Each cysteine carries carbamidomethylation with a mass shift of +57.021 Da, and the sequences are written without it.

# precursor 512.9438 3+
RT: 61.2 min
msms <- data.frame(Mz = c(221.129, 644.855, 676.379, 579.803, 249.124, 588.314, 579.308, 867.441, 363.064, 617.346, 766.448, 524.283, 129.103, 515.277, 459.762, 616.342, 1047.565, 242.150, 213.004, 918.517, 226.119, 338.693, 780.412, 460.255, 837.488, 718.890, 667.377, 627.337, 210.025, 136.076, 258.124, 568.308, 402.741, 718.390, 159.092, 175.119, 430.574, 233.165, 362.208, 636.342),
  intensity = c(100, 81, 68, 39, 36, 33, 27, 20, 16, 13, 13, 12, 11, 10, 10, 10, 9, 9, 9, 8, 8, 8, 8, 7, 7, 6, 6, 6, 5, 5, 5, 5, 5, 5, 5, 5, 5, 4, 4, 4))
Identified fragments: {"y1": 175.119, "a2": 221.129, "int IQ": 242.150, "b2": 249.124, "y6 2+": 338.693, "b3": 362.208, "y7 2+": 402.741, "y8 2+": 459.762, "y9-H2O 2+": 515.277, "y9 2+": 524.283, "y10-H2O 2+": 579.308, "y10-NH3 2+": 579.803, "y10 2+": 588.314, "y11-NH3 2+": 636.342, "y11 2+": 644.855, "y6": 676.379, "y12 2+": 718.390, "y12 2+ 13C": 718.890, "y8": 918.517, "y9": 1047.565}
Proposed sequence: TFIQENKPGFSLR (confidence 0.99)
Modifications: none; Chemical formula: C70H109N19O20; Monoisotopic mass: 1535.8096 Da; Error: -0.0 ppm; Backbone bonds with an ion: 8 of 12; Neutral mass: 1535.810 Da; Residues whose order the peaks leave open: P8-L12

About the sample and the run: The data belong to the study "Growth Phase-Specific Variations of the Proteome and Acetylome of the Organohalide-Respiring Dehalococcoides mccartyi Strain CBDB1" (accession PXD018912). Species sampled: Dehalococcoides mccartyi CBDB1. Cleavage enzyme: trypsin.